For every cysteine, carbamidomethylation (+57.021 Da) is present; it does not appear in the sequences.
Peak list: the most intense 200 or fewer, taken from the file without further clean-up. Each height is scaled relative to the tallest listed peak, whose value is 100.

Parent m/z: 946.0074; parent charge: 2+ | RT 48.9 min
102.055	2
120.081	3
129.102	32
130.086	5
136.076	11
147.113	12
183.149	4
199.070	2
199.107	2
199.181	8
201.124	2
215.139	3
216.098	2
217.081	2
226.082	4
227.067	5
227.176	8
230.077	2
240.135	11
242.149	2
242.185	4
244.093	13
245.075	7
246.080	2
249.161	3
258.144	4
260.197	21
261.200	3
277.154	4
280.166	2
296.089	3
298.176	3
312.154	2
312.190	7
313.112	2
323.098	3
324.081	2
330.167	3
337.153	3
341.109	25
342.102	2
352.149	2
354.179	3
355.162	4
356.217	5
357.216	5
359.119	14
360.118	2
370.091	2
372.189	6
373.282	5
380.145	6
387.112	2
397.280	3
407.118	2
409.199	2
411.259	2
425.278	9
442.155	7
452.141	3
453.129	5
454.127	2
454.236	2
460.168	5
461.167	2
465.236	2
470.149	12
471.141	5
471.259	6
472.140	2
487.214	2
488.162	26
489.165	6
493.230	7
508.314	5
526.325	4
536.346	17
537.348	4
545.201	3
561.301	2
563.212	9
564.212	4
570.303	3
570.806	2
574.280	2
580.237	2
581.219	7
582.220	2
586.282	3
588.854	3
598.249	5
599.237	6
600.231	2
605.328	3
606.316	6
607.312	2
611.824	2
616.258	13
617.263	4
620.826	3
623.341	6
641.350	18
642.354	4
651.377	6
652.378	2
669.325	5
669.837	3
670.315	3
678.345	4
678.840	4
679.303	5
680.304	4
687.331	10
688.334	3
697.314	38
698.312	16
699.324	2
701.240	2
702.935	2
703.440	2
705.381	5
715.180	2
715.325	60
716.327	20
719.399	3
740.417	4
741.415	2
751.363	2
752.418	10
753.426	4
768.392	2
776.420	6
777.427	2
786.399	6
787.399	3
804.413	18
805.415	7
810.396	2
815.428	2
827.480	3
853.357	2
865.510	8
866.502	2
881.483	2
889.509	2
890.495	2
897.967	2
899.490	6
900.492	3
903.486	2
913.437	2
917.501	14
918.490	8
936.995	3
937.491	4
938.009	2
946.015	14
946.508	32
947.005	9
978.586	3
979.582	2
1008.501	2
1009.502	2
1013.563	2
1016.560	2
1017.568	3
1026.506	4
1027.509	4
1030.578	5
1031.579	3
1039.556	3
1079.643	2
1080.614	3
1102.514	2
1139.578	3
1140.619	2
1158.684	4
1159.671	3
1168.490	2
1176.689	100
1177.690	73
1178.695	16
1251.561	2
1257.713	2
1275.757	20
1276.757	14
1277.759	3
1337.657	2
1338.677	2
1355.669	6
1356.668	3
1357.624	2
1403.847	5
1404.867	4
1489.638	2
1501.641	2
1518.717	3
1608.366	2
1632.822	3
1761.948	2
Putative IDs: {"EDNEKVPTLLTDYILK": "99%"}
Formula: C85H139N19O29; Theoretical neutral mass: 1889.9986 Da; Mass error: +0.9 ppm; Matched intensity: 71%; Order taken from the database: none
Peak annotations: {"102.06": "a(1)", "129.10": "y(1)-H2O", "130.09": "y(1)-NH3", "136.08": "Y immonium", "147.11": "y(1)", "199.11": "internal-PT", "199.18": "internal-LL-CO", "215.14": "internal-TL", "216.10": "internal-NE-CO", "217.08": "a(2)", "226.08": "internal-NE-H2O", "227.07": "b(2)-H2O", "227.18": "internal-LL", "230.08": "internal-DN", "240.14": "internal-EK-H2O", "242.19": "y(2)-H2O", "244.09": "internal-NE", "245.08": "b(2)", "246.08": "b(2) M+1", "249.16": "internal-YI-CO", "258.14": "internal-EK", "260.20": "y(2)", "261.20": "y(2) M+1", "277.15": "internal-YI", "280.17": "internal-VPT-H2O", "298.18": "internal-VPT", "312.15": "internal-LTD-H2O", "312.19": "internal-PTL", "330.17": "internal-LTD", "341.11": "b(3)-H2O", "354.18": "internal-NEK-H2O", "357.22": "internal-EKV", "359.12": "b(3)", "372.19": "internal-NEK", "373.28": "y(3)", "380.15": "internal-TDY", "411.26": "internal-VPTL", "425.28": "internal-PTLL", "460.17": "a(4)", "470.15": "b(4)-H2O", "471.14": "b(4)-NH3", "471.26": "internal-NEKV", "472.14": "b(4)-NH3 M+1", "487.21": "internal-DNEK", "488.16": "b(4)", "489.17": "b(4) M+1", "493.23": "internal-LTDY", "526.33": "internal-PTLLT", "536.35": "y(4)", "537.35": "y(4) M+1", "561.30": "b(10)-H2O++", "570.30": "b(10)++", "570.81": "b(10)++ M+1", "588.85": "y(10)++", "598.25": "b(5)-H2O", "599.24": "b(5)-NH3", "611.82": "b(11)-H2O++", "616.26": "b(5)", "617.26": "b(5) M+1", "620.83": "b(11)++", "641.35": "internal-PTLLTD", "642.35": "internal-PTLLTD M+1", "651.38": "y(5)", "652.38": "y(5) M+1", "669.33": "b(12)-H2O++", "678.35": "b(12)++", "678.84": "b(12)++ M+1", "687.33": "a(6)", "688.33": "a(6) M+1", "697.31": "b(6)-H2O", "698.31": "b(6)-H2O M+1", "715.33": "b(6)", "716.33": "b(6) M+1", "751.36": "b(13)-NH3++", "752.42": "y(6)", "753.43": "y(6) M+1", "865.51": "y(7)", "881.48": "y(15)++", "913.44": "b(8)", "937.00": "prec-H2O++", "937.49": "prec-H2O++ M+1", "978.59": "y(8)", "979.58": "y(8) M+1", "1008.50": "b(9)-H2O", "1009.50": "b(9)-H2O M+1", "1026.51": "b(9)", "1027.51": "b(9) M+1", "1079.64": "y(9)", "1139.58": "b(10)", "1158.68": "y(10)-H2O", "1159.67": "y(10)-NH3", "1176.69": "y(10)", "1177.69": "y(10) M+1", "1178.70": "y(10) M+2", "1275.76": "y(11)", "1276.76": "y(11) M+1", "1277.76": "y(11) M+2", "1337.66": "b(12)-H2O", "1355.67": "b(12)", "1356.67": "b(12) M+1", "1403.85": "y(12)", "1518.72": "b(13)", "1761.95": "y(15)"}

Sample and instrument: The experiment used HCD for fragmentation. Source: synthetic peptides.